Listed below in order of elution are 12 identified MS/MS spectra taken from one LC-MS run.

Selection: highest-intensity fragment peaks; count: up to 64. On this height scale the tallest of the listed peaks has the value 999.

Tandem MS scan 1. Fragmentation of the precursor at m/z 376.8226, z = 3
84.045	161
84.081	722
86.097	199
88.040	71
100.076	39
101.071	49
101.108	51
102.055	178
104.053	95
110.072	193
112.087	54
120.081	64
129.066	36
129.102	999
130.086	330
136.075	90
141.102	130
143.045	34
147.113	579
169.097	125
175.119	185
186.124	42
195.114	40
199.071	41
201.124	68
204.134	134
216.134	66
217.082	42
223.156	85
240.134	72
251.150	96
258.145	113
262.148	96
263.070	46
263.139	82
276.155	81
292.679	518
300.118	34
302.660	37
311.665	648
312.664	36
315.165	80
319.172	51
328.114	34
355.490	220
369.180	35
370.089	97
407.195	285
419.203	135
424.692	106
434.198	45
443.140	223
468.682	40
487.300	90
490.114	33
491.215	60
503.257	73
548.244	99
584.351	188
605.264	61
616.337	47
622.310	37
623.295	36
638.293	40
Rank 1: M[Oxidation]DEDSKMEK 0.99
Calculated monoisotopic mass: 1127.4475 Da | Measured neutral mass: 1127.446 Da
Ions assigned:
84.045	161	E-H2O immonium
84.081	722	K-NH3 immonium
86.097	199	?
88.040	71	D immonium
100.076	39	?
101.071	49	?
101.108	51	K immonium
102.055	178	E immonium
104.053	95	M immonium
110.072	193	?
112.087	54	?
120.081	64	?
129.066	36	?
129.102	999	y1-H2O
130.086	330	y1-NH3
136.075	90	?
141.102	130	?
143.045	34	?
147.113	579	y1
169.097	125	?
175.119	185	?
186.124	42	?
195.114	40	?
199.071	41	b2-CH4SO
201.124	68	?
204.134	134	?
216.134	66	?
217.082	42	?
223.156	85	?
240.134	72	?
251.150	96	?
258.145	113	y2-H2O
262.148	96	?
263.070	46	b2
263.139	82	?
276.155	81	y2
292.679	518	?
300.118	34	?
302.660	37	y5-H2O^2+
311.665	648	y5^2+
312.664	36	?
315.165	80	?
319.172	51	?
328.114	34	b3-CH4SO
355.490	220	precursor-CH4SO^3+
369.180	35	y6^2+
370.089	97	?
407.195	285	y3
419.203	135	?
424.692	106	y7-H2O^2+
434.198	45	?
443.140	223	b4-CH4SO
468.682	40	?
487.300	90	?
490.114	33	?
491.215	60	y8^2+
503.257	73	?
548.244	99	?
584.351	188	?
605.264	61	?
616.337	47	?
622.310	37	?
623.295	36	?
638.293	40	?

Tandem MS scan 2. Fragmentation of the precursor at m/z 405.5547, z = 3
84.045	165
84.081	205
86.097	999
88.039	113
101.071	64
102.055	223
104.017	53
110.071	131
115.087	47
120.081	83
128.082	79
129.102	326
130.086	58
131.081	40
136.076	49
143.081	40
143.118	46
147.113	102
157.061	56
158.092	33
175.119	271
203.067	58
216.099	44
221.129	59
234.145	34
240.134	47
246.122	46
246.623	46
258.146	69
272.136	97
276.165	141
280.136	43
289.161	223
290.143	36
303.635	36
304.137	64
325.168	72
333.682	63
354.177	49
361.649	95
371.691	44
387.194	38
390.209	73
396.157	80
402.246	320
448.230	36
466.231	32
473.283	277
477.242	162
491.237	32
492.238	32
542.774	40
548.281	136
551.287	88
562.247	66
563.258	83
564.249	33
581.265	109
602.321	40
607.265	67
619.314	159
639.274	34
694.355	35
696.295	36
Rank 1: LKEQNEALNR 0.99
Calculated monoisotopic mass: 1213.6415 Da | Measured neutral mass: 1213.642 Da
Ions assigned:
84.045	165	E-H2O immonium
84.081	205	K-NH3 immonium
86.097	999	L/I immonium
88.039	113	?
101.071	64	Q immonium
102.055	223	E immonium
104.017	53	?
110.071	131	?
115.087	47	?
120.081	83	?
128.082	79	?
129.102	326	?
130.086	58	?
131.081	40	?
136.076	49	?
143.081	40	?
143.118	46	?
147.113	102	?
157.061	56	?
158.092	33	y1-NH3
175.119	271	y1
203.067	58	?
216.099	44	?
221.129	59	?
234.145	34	?
240.134	47	?
246.122	46	?
246.623	46	?
258.146	69	?
272.136	97	y2-NH3
276.165	141	?
280.136	43	?
289.161	223	y2
290.143	36	?
303.635	36	?
304.137	64	?
325.168	72	?
333.682	63	?
354.177	49	?
361.649	95	?
371.691	44	b6^2+
387.194	38	?
390.209	73	?
396.157	80	?
402.246	320	y3
448.230	36	?
466.231	32	?
473.283	277	y4
477.242	162	?
491.237	32	?
492.238	32	?
542.774	40	y9-NH3^2+
548.281	136	?
551.287	88	y9^2+
562.247	66	?
563.258	83	?
564.249	33	?
581.265	109	?
602.321	40	y5
607.265	67	?
619.314	159	?
639.274	34	?
694.355	35	?
696.295	36	?
Another precursor seems to contribute: EKEPIAASTNR (3+, m/z 405.88): 258.146 b2 | 390.209 y3 | 477.242 y4 | 548.281 y5 | 619.314 y6

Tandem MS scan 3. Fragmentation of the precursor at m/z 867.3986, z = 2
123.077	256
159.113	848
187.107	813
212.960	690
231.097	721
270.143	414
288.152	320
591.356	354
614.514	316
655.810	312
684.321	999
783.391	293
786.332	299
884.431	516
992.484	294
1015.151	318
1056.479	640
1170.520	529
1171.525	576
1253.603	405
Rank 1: SVTEFNGDTVTSTM[Oxidation]TK 0.90
Calculated monoisotopic mass: 1732.7825 Da | Measured neutral mass: 1732.783 Da
Ions assigned:
123.077	256	?
159.113	848	a2
187.107	813	b2
212.960	690	?
231.097	721	internal-TE
270.143	414	b3-H2O
288.152	320	b3
591.356	354	?
614.514	316	?
655.810	312	?
684.321	999	y6
783.391	293	y7
786.332	299	?
884.431	516	y8
992.484	294	y10-CH4SO
1015.151	318	?
1056.479	640	y10
1170.520	529	y11
1171.525	576	y11 isotope
1253.603	405	?

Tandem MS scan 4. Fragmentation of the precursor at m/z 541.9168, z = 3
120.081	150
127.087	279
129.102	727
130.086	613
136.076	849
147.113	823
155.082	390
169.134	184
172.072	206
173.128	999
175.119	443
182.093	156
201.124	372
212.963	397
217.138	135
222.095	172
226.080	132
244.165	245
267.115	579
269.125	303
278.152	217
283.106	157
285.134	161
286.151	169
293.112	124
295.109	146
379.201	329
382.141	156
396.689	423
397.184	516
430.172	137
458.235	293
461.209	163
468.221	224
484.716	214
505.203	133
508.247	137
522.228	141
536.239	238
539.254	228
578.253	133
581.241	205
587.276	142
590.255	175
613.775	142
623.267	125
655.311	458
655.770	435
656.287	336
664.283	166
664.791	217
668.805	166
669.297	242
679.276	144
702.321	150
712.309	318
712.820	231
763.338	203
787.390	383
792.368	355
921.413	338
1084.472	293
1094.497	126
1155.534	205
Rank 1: SLIMEENKEDMER 0.99
Calculated monoisotopic mass: 1622.7280 Da | Measured neutral mass: 1622.729 Da
Ions assigned:
120.081	150	?
127.087	279	?
129.102	727	?
130.086	613	?
136.076	849	?
147.113	823	?
155.082	390	?
169.134	184	?
172.072	206	?
173.128	999	a2
175.119	443	y1
182.093	156	?
201.124	372	b2
212.963	397	?
217.138	135	?
222.095	172	?
226.080	132	?
244.165	245	?
267.115	579	?
269.125	303	?
278.152	217	?
283.106	157	?
285.134	161	?
286.151	169	y2-H2O
293.112	124	?
295.109	146	?
379.201	329	?
382.141	156	?
396.689	423	?
397.184	516	?
430.172	137	?
458.235	293	?
461.209	163	y7^2+
468.221	224	?
484.716	214	?
505.203	133	?
508.247	137	?
522.228	141	?
536.239	238	precursor-NH3^3+
539.254	228	?
578.253	133	?
581.241	205	y9-H2O^2+
587.276	142	?
590.255	175	y9^2+
613.775	142	?
623.267	125	?
655.311	458	?
655.770	435	y10^2+
656.287	336	?
664.283	166	?
664.791	217	?
668.805	166	?
669.297	242	?
679.276	144	y5
702.321	150	?
712.309	318	y11^2+
712.820	231	?
763.338	203	?
787.390	383	?
792.368	355	?
921.413	338	y7
1084.472	293	?
1094.497	126	?
1155.534	205	?

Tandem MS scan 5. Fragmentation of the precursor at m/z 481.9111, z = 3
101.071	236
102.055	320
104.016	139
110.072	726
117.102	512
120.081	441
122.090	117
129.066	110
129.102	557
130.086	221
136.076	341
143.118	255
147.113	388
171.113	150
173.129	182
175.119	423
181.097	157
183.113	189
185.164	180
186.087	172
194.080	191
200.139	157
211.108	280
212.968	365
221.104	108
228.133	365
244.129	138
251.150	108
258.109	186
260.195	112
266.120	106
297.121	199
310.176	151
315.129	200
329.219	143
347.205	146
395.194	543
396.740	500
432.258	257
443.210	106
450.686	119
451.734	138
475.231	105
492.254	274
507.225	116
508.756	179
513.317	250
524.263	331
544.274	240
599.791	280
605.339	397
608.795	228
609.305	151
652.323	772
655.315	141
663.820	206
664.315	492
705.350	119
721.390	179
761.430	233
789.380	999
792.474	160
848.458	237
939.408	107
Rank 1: VQEANIHQFMAR 0.99
Calculated monoisotopic mass: 1442.7089 Da | Measured neutral mass: 1442.711 Da
Ions assigned:
101.071	236	Q immonium
102.055	320	E immonium
104.016	139	?
110.072	726	H immonium
117.102	512	?
120.081	441	F immonium
122.090	117	?
129.066	110	?
129.102	557	?
130.086	221	?
136.076	341	?
143.118	255	?
147.113	388	?
171.113	150	?
173.129	182	?
175.119	423	y1
181.097	157	?
183.113	189	?
185.164	180	?
186.087	172	internal-AN
194.080	191	?
200.139	157	a2
211.108	280	b2-NH3
212.968	365	?
221.104	108	?
228.133	365	b2
244.129	138	?
251.150	108	internal-IH
258.109	186	internal-QE
260.195	112	?
266.120	106	?
297.121	199	internal-EAN-H2O
310.176	151	?
315.129	200	internal-EAN
329.219	143	?
347.205	146	?
395.194	543	y6^2+
396.740	500	?
432.258	257	?
443.210	106	?
450.686	119	?
451.734	138	y7^2+
475.231	105	?
492.254	274	?
507.225	116	?
508.756	179	y8^2+
513.317	250	?
524.263	331	y4
544.274	240	y9^2+
599.791	280	b10^2+
605.339	397	?
608.795	228	y10^2+
609.305	151	?
652.323	772	y5
655.315	141	?
663.820	206	y11-H2O^2+
664.315	492	y11-NH3^2+
705.350	119	?
721.390	179	?
761.430	233	?
789.380	999	y6
792.474	160	?
848.458	237	?
939.408	107	?
Another precursor seems to contribute: ISGVIGPYR (2+, m/z 481.28): 492.254 y4 | 605.339 y5 | 761.430 y7 | 848.458 y8

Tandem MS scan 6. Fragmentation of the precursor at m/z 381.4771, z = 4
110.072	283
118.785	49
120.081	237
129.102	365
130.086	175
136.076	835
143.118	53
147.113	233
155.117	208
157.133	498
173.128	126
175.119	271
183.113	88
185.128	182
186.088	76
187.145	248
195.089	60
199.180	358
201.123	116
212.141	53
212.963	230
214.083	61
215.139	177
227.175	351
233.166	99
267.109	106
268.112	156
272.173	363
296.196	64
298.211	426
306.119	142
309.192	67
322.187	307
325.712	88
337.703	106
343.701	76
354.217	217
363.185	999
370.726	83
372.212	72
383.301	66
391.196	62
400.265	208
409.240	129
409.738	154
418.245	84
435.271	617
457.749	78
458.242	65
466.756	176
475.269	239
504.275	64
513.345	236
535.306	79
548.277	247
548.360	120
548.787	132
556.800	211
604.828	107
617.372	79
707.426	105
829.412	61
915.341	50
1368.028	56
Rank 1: LLALYNQGHIKPR 0.99
Calculated monoisotopic mass: 1521.8780 Da | Measured neutral mass: 1521.879 Da
Ions assigned:
110.072	283	H immonium
118.785	49	?
120.081	237	?
129.102	365	?
130.086	175	?
136.076	835	Y immonium
143.118	53	?
147.113	233	?
155.117	208	?
157.133	498	?
173.128	126	?
175.119	271	y1
183.113	88	?
185.128	182	?
186.088	76	?
187.145	248	?
195.089	60	?
199.180	358	a2
201.123	116	?
212.141	53	?
212.963	230	?
214.083	61	?
215.139	177	?
227.175	351	b2
233.166	99	?
267.109	106	?
268.112	156	?
272.173	363	y2
296.196	64	?
298.211	426	b3
306.119	142	?
309.192	67	?
322.187	307	?
325.712	88	y5^2+
337.703	106	?
343.701	76	?
354.217	217	y6^2+
363.185	999	?
370.726	83	?
372.212	72	?
383.301	66	?
391.196	62	internal-LYN
400.265	208	y3
409.240	129	?
409.738	154	y7-NH3^2+
418.245	84	y7^2+
435.271	617	?
457.749	78	?
458.242	65	?
466.756	176	y8-NH3^2+
475.269	239	y8^2+
504.275	64	?
513.345	236	y4
535.306	79	?
548.277	247	?
548.360	120	?
548.787	132	?
556.800	211	y9^2+
604.828	107	y10-NH3^2+
617.372	79	?
707.426	105	y6
829.412	61	?
915.341	50	?
1368.028	56	?

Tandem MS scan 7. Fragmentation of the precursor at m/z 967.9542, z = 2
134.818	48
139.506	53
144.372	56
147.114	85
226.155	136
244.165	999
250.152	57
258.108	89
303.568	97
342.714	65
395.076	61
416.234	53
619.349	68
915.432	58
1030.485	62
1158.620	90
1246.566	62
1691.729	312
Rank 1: STQESEDFKTYFLDPK 0.90
Calculated monoisotopic mass: 1933.8945 Da | Measured neutral mass: 1933.894 Da
Ions assigned:
134.818	48	?
139.506	53	?
144.372	56	?
147.114	85	y1
226.155	136	y2-H2O
244.165	999	y2
250.152	57	?
258.108	89	internal-QE
303.568	97	?
342.714	65	?
395.076	61	?
416.234	53	?
619.349	68	y5
915.432	58	y15-H2O^2+
1030.485	62	?
1158.620	90	y9
1246.566	62	?
1691.729	312	b14

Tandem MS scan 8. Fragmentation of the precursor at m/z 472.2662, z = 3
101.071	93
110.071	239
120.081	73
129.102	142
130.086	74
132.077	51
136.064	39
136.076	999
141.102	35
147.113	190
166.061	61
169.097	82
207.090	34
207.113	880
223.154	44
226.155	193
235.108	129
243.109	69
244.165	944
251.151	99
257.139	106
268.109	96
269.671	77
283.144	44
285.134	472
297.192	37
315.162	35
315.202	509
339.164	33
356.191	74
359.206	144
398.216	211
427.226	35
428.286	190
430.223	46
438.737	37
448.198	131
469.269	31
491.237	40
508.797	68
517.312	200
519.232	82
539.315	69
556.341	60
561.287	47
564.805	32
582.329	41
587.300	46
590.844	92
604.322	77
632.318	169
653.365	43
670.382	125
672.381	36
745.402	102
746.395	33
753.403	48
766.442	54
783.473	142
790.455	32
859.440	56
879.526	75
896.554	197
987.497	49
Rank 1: AYFHLLNQIAPK 0.99
Calculated monoisotopic mass: 1413.7769 Da | Measured neutral mass: 1413.777 Da
Ions assigned:
101.071	93	Q immonium
110.071	239	H immonium
120.081	73	F immonium
129.102	142	y1-H2O
130.086	74	y1-NH3
132.077	51	?
136.064	39	?
136.076	999	Y immonium
141.102	35	internal-AP-CO
147.113	190	y1
166.061	61	?
169.097	82	internal-AP
207.090	34	?
207.113	880	a2
223.154	44	internal-HL-CO
226.155	193	y2-H2O
235.108	129	b2
243.109	69	internal-NQ
244.165	944	y2
251.151	99	internal-HL
257.139	106	internal-FH-CO
268.109	96	?
269.671	77	?
283.144	44	?
285.134	472	internal-FH
297.192	37	y3-H2O
315.162	35	?
315.202	509	y3
339.164	33	?
356.191	74	internal-LNQ
359.206	144	?
398.216	211	internal-FHL
427.226	35	internal-NQIA
428.286	190	y4
430.223	46	b7^2+
438.737	37	?
448.198	131	internal-YFH
469.269	31	?
491.237	40	a4
508.797	68	y9-NH3^2+
517.312	200	y9^2+
519.232	82	b4
539.315	69	y5-NH3
556.341	60	y5
561.287	47	?
564.805	32	?
582.329	41	y10-NH3^2+
587.300	46	?
590.844	92	y10^2+
604.322	77	a5
632.318	169	b5
653.365	43	y6-NH3
670.382	125	y6
672.381	36	y11^2+
745.402	102	b6
746.395	33	?
753.403	48	?
766.442	54	y7-NH3
783.473	142	y7
790.455	32	?
859.440	56	b7
879.526	75	y8-NH3
896.554	197	y8
987.497	49	b8

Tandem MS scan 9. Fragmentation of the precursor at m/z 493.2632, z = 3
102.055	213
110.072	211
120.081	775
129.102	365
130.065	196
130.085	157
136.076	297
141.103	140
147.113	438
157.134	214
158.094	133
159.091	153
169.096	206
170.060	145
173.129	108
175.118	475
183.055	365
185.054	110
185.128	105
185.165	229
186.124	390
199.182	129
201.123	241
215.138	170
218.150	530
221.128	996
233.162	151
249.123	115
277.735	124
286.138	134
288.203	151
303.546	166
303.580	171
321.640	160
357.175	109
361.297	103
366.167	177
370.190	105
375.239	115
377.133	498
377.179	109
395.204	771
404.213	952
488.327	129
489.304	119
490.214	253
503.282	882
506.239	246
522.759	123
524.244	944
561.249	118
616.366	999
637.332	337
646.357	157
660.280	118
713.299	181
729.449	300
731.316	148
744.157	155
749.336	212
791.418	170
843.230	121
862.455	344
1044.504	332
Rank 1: C[Propionamide]MALSTAILVGEAK 0.99
Calculated monoisotopic mass: 1476.7680 Da | Measured neutral mass: 1476.768 Da
Ions assigned:
102.055	213	E immonium
110.072	211	?
120.081	775	?
129.102	365	y1-H2O
130.065	196	?
130.085	157	y1-NH3
136.076	297	?
141.103	140	?
147.113	438	y1
157.134	214	?
158.094	133	?
159.091	153	?
169.096	206	?
170.060	145	?
173.129	108	?
175.118	475	?
183.055	365	?
185.054	110	?
185.128	105	?
185.165	229	?
186.124	390	?
199.182	129	?
201.123	241	y2-NH3
215.138	170	?
218.150	530	y2
221.128	996	?
233.162	151	?
249.123	115	?
277.735	124	?
286.138	134	internal-VGE
288.203	151	?
303.546	166	?
303.580	171	?
321.640	160	?
357.175	109	internal-VGEA
361.297	103	?
366.167	177	?
370.190	105	?
375.239	115	?
377.133	498	b3
377.179	109	?
395.204	771	?
404.213	952	y4
488.327	129	?
489.304	119	?
490.214	253	b4
503.282	882	y5
506.239	246	?
522.759	123	?
524.244	944	?
561.249	118	?
616.366	999	y6
637.332	337	?
646.357	157	?
660.280	118	b6-H2O
713.299	181	?
729.449	300	y7
731.316	148	b7-H2O
744.157	155	?
749.336	212	b7
791.418	170	?
843.230	121	?
862.455	344	?
1044.504	332	?

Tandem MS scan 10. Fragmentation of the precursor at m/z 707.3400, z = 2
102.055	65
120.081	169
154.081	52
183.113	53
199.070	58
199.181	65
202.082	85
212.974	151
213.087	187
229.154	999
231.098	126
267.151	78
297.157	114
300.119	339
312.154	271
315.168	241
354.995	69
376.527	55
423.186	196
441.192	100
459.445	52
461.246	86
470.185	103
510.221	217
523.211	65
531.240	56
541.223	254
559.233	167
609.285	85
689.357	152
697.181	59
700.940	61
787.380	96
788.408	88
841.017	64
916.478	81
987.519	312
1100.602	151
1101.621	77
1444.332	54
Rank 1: [Gln->pyro-Glu]-QVTESVPDSSTAPL 0.90
Calculated monoisotopic mass: 1412.6671 Da | Measured neutral mass: 1412.665 Da
Ions assigned:
102.055	65	E immonium
120.081	169	?
154.081	52	?
183.113	53	a2
199.070	58	?
199.181	65	?
202.082	85	?
212.974	151	?
213.087	187	?
229.154	999	y2
231.098	126	?
267.151	78	?
297.157	114	?
300.119	339	internal-PDS
312.154	271	b3
315.168	241	?
354.995	69	?
376.527	55	?
423.186	196	b4-H2O
441.192	100	b4
459.445	52	?
461.246	86	?
470.185	103	?
510.221	217	b5-H2O
523.211	65	?
531.240	56	?
541.223	254	?
559.233	167	internal-PDSSTA
609.285	85	b6-H2O
689.357	152	?
697.181	59	?
700.940	61	?
787.380	96	y8
788.408	88	?
841.017	64	?
916.478	81	?
987.519	312	?
1100.602	151	?
1101.621	77	?
1444.332	54	?

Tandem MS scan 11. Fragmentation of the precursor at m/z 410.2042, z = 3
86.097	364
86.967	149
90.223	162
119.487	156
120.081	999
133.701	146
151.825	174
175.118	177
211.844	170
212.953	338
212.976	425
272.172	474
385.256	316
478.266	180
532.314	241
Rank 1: FSADEFFIPR 0.90
Calculated monoisotopic mass: 1227.5924 Da | Measured neutral mass: 1227.591 Da
Ions assigned:
86.097	364	L/I immonium
86.967	149	?
90.223	162	?
119.487	156	?
120.081	999	F immonium
133.701	146	?
151.825	174	?
175.118	177	y1
211.844	170	?
212.953	338	?
212.976	425	?
272.172	474	y2
385.256	316	y3
478.266	180	?
532.314	241	y4

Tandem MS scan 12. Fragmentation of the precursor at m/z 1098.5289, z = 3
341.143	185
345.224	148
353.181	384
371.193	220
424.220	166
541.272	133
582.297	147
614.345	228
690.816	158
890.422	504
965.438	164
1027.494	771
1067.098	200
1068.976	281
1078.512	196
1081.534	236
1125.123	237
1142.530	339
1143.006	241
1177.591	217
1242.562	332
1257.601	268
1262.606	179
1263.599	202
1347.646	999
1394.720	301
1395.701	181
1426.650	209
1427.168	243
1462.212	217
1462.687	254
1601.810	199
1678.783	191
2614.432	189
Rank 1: ELQAGTPLSLFGDTYESQVMVHGQGSSEGLR 0.90
Calculated monoisotopic mass: 3292.5670 Da | Measured neutral mass: 3292.565 Da
Ions assigned:
341.143	185	?
345.224	148	y3
353.181	384	y7^2+
371.193	220	b3
424.220	166	b4-H2O
541.272	133	?
582.297	147	b6-H2O
614.345	228	?
690.816	158	?
890.422	504	y9
965.438	164	?
1027.494	771	y10
1067.098	200	?
1068.976	281	y20^2+
1078.512	196	?
1081.534	236	?
1125.123	237	?
1142.530	339	y21^2+
1143.006	241	?
1177.591	217	?
1242.562	332	y23^2+
1257.601	268	y12
1262.606	179	?
1263.599	202	?
1347.646	999	y25^2+
1394.720	301	?
1395.701	181	?
1426.650	209	?
1427.168	243	?
1462.212	217	y28^2+
1462.687	254	?
1601.810	199	?
1678.783	191	?
2614.432	189	?

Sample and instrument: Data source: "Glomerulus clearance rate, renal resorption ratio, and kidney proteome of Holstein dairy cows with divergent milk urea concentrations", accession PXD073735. The sample was obtained from Bos taurus. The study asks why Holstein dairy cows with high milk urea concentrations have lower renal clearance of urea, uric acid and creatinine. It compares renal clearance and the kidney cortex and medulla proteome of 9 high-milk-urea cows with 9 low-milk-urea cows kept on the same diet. Recorded for this sample: strain: German Holstein; material: kidney cortex and medulla; medium: total mixed ration, 15% crude protein. Protein cleavage by trypsin. Run on Q Exactive HF.